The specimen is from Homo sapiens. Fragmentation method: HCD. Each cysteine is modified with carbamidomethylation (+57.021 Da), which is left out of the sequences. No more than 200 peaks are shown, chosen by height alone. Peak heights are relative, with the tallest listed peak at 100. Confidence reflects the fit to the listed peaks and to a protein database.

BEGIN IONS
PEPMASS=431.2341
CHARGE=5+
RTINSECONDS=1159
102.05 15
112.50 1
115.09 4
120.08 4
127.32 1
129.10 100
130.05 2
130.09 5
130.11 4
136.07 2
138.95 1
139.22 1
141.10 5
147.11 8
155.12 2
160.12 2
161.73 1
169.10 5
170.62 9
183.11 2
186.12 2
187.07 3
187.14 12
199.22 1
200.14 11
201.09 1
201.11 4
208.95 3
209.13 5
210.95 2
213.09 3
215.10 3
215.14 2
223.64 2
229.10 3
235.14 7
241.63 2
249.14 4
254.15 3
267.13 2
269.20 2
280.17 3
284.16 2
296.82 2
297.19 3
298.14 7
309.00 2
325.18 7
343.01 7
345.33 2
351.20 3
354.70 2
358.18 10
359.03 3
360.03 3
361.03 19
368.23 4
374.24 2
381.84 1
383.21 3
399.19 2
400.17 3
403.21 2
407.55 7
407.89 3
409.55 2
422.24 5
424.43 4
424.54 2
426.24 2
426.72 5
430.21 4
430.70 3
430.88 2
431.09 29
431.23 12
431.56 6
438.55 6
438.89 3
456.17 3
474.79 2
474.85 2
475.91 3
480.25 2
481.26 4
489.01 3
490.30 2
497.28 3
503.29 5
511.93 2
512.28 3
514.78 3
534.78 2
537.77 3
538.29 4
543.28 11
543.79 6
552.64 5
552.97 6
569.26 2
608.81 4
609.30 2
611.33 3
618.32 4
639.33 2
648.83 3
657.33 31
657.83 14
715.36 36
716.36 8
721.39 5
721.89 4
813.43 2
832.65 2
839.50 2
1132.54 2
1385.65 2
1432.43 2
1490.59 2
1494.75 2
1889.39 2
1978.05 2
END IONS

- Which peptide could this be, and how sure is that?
  1) AKPAETLKPMGNAKPDENLK - confident

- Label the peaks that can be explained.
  {"129.10": "y1-H2O", "715.36": "y6", "657.33": "y12^2+", "102.05": "immonium E", "657.83": "y12^2+ 13C", "431.23": "precursor^5+", "200.14": "b2", "543.28": "y10^2+", "358.18": "y6^2+", "147.11": "y1", "716.36": "y6 13C", "298.14": "PAE internal", "543.79": "y10^2+ 13C", "438.55": "y12^3+", "552.97": "y15^3+ 13C", "552.64": "y15^3+", "721.39": "y13^2+", "503.29": "y4", "130.09": "y1-NH3", "422.24": "y7^2+", "481.26": "y13^3+", "368.23": "b4", "130.11": "y1-H2O 13C", "721.89": "y13^2+ 13C", "249.14": "b5^2+", "608.81": "y11^2+", "297.19": "b3", "438.89": "y12^3+ 13C", "514.78": "y9^2+", "648.83": "y12-NH3^2+", "400.17": "PMGN internal", "456.17": "PDEN internal", "280.17": "b3-NH3", "351.20": "b4-NH3", "497.28": "b5", "512.28": "b15^3+", "611.33": "b12-NH3^2+", "183.11": "b2-NH3", "839.50": "b8", "399.19": "PAET internal", "269.20": "a3", "426.24": "KPAE internal", "480.25": "b5-NH3", "534.78": "y10-NH3^2+", "569.26": "PDENL internal", "374.24": "y3"}

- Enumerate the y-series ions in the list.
  y1, y3, y4, y6, y7, y9, y10, y11, y12, y13 and y15.

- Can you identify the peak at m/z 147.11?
  mz=147.11; ion=y1; description=the last residue (K), charge 1+

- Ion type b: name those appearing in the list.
  b2, b3, b4, b5, b8 and b15.

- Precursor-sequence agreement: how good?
  The calculated m/z comes out at 431.2344, for an error of -0.8 ppm.